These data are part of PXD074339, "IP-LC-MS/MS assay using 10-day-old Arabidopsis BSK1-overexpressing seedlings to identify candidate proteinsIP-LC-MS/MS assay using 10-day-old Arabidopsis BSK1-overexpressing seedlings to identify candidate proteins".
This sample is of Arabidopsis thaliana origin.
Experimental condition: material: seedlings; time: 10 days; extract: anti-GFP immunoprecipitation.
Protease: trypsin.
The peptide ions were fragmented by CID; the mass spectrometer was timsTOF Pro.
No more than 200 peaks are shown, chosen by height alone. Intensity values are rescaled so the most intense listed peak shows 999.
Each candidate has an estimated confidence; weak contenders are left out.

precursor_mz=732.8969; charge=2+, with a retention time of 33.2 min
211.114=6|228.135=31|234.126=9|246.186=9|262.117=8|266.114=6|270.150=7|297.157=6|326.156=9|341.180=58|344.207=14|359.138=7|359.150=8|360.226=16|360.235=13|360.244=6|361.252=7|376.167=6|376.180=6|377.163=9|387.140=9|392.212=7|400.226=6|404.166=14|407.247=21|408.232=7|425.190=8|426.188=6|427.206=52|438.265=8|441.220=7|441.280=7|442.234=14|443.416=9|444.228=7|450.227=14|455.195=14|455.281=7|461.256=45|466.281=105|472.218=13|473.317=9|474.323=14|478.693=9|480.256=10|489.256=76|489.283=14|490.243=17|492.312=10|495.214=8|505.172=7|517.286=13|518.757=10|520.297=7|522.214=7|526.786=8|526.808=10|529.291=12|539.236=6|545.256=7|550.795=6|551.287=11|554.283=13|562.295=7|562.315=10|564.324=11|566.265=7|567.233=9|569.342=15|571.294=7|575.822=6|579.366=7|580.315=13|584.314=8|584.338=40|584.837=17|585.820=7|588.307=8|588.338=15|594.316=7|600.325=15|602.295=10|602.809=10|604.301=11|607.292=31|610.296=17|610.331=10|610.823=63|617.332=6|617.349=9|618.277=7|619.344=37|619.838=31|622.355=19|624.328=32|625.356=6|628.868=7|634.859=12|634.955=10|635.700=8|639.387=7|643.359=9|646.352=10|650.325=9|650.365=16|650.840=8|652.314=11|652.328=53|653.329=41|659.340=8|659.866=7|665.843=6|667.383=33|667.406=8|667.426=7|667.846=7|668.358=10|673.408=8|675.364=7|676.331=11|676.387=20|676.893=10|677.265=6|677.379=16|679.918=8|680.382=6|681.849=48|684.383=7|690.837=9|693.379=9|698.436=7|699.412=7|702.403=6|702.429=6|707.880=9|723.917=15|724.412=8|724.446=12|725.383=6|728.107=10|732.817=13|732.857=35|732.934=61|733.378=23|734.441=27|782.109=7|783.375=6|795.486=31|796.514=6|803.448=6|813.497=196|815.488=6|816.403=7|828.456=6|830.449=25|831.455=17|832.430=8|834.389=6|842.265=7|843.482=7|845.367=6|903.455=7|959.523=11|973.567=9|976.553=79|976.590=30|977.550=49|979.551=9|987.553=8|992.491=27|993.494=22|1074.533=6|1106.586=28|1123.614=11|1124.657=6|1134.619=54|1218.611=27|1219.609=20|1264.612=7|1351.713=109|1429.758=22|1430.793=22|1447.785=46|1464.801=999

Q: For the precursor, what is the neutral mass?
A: It is 1463.779 Da, since (m/z − 1.00728) × 2 gives that value.

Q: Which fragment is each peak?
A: b2 = 228.135, y2 = 246.186, y3 = 360.226, internal-NNF = 376.167, y7^2 = 407.247, internal-DINV = 442.234, a4 = 461.256, b4-17 = 472.218, y4 = 473.317, b4 = 489.256, y9^2 = 562.315, y5 = 588.338, y10-18^2 = 610.331, y10-17^2 = 610.823, y10^2 = 619.344, b11-18^2 = 650.840, b5 = 652.314, internal-PKDINV = 667.383, y11-17^2 = 667.846, y6-18 = 698.436, y6-17 = 699.412, y7-18 = 795.486, y7 = 813.497, y8-17 = 959.523, y8 = 976.553, y8+i = 977.550, b8 = 992.491, b8+i = 993.494, y9-17 = 1106.586, y9 = 1123.614, y11 = 1351.713, p = 1464.801

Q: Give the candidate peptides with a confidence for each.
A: LNNFYPKDINVK - 99%

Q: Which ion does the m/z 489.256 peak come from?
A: The identity of the m/z 489.256 peak is b4: the first 4 residues (LNNF), charge 1+.

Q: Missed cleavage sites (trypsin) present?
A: Missed cleavages: 1; C-terminal to K7.